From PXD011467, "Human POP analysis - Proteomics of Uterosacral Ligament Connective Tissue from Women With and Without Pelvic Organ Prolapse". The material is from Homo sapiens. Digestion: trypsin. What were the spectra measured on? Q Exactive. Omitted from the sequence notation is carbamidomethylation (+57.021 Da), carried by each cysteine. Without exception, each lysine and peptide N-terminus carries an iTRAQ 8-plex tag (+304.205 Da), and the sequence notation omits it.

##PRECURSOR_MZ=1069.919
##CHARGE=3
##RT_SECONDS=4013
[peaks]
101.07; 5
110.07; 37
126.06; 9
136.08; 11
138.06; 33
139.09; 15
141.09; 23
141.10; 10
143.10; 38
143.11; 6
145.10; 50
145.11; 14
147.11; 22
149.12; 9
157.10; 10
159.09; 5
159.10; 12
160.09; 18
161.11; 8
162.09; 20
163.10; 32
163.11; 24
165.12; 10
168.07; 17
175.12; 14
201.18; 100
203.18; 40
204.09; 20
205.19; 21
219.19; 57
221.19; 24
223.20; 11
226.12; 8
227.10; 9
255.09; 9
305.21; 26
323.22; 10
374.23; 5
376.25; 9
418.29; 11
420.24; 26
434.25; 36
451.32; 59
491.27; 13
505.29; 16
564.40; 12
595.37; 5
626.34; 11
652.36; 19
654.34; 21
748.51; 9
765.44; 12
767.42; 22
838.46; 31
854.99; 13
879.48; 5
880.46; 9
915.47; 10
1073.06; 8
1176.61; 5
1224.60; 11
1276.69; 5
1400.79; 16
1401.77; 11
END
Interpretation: EAFLNTEDKGDSLDSVEALIK via the M+1 peak - more likely than not, 70%; EAFLN[+0.9840]TEDKGDSLDSVEALIK - less likely, 10%; something else - less likely, 20%
The 1 Da shift has two readings: isotope or deamidation.
Protein: Spectrin alpha chain, non-erythrocytic 1 (SPTAN1, Q13813)
Protein positions: 1465-1485
Taxon: Homo sapiens
Neutral mass: 3206.735 Da (M+1 peak)
Identified fragments for the leading candidate:
451.32 → y1
564.40 → y2
748.51 → y4
434.25 → b1
505.29 → b2
652.36 → b3
765.44 → b4
879.48 → b5
1224.60 → b8
767.42 → y12-NH3++
305.21 → intact tag